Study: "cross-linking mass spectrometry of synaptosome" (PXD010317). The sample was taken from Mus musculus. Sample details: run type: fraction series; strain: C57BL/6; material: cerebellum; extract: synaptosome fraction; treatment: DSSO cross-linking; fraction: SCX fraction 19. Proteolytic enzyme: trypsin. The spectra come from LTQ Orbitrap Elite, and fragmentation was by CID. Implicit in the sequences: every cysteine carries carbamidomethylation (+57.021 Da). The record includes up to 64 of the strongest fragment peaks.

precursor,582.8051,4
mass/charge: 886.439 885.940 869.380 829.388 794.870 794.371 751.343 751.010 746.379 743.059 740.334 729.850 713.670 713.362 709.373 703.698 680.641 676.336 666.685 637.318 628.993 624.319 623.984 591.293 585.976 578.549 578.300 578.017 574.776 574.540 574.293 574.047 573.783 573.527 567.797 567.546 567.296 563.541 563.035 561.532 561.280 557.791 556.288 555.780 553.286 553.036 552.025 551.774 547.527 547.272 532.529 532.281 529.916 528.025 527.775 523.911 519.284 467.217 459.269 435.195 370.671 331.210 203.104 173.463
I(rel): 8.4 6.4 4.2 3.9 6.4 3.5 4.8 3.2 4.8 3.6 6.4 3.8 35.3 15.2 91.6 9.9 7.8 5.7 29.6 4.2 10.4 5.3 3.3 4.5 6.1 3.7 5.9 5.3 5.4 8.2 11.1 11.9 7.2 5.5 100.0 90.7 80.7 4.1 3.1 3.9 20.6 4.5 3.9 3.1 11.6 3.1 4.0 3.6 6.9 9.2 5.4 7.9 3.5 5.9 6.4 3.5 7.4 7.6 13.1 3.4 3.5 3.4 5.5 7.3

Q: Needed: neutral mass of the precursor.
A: By the relation M = (m/z − 1.00728) × 4, M is 2327.191 Da.

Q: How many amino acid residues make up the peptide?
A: 20 residues long.

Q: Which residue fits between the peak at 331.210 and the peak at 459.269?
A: That is a gap of 128.059, so it matches glutamine (Q) (residue mass 128.059).

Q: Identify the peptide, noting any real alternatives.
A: TTQLEAEERERGQELVQGVR [0.99]

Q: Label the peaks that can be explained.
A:
203.104	b2
331.210	y3
459.269	y4
519.284	y13+++
532.281	y18++++
532.529	y18++++ isotope
578.300	parent-H2O++++
578.549	parent-NH3++++
585.976	y15+++
623.984	b16+++
624.319	b16+++ isotope
628.993	y16+++
666.685	y17+++
709.373	y18+++
743.059	y19+++
829.388	b14++
885.940	b15++
886.439	b15++ isotope